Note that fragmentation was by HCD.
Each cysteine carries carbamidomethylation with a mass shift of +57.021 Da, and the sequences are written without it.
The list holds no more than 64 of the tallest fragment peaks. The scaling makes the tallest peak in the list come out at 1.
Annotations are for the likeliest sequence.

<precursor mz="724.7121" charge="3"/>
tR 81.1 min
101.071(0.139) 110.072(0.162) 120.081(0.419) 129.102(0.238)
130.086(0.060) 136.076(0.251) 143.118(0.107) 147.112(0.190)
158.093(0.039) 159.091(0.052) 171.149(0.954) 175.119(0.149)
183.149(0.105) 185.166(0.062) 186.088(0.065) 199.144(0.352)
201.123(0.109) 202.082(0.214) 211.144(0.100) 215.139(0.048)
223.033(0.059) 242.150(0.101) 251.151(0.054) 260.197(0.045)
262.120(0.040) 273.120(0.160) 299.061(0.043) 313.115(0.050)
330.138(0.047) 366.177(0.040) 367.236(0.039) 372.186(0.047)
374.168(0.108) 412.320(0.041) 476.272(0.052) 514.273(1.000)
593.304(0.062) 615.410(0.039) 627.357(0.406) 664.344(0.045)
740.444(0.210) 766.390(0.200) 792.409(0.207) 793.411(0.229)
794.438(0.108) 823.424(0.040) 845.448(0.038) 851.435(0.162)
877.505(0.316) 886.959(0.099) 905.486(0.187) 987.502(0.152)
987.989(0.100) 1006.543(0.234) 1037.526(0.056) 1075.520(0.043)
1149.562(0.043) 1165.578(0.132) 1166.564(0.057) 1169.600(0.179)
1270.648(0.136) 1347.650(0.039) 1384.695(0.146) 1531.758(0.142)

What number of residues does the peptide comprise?
Length: 20 residues.

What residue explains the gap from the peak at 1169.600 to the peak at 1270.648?
Between the peaks lies a gap of 101.048, matching threonine (T), for which the residue mass is 101.048.

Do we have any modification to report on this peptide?
None to report.

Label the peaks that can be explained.
175.119: y1 +R, 514.273: y5, 627.357: y6 +L, 740.444: y7 +L, 877.505: y8 +H, 1006.543: y9 +E, 1169.600: y10 +Y, 1270.648: y11 +T, 1384.695: y12 +N, 1531.758: y13 +F, 766.390: y13^2, 851.435: y15^2 +GL, 886.959: y16^2 +A, 987.502: y18^2 +SN, 199.144: b2 +VV, 1166.564: b11, 158.093: y1-NH3, 1149.562: b11-NH3, 171.149: a2, 183.149: LP-CO internal, 186.088: NA internal, 202.082: SN internal, 211.144: LP internal, 242.150: AGL internal, 251.151: HL internal, 262.120: FN internal, 273.120: SNA internal, 372.186: VSNA internal, 110.072: immonium H, 120.081: immonium F, 136.076: immonium Y

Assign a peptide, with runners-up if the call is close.
#1 VVSNAGLFNTYEHLLPGNAR, confident, 99%

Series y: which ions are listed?
y1, y5, y6, y7, y8, y9, y10, y11, y12, y13, y15, y16 and y18.

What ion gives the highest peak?
m/z: 514.273 | Ion: y5 | Description: the last 5 residues (PGNAR), charge 1+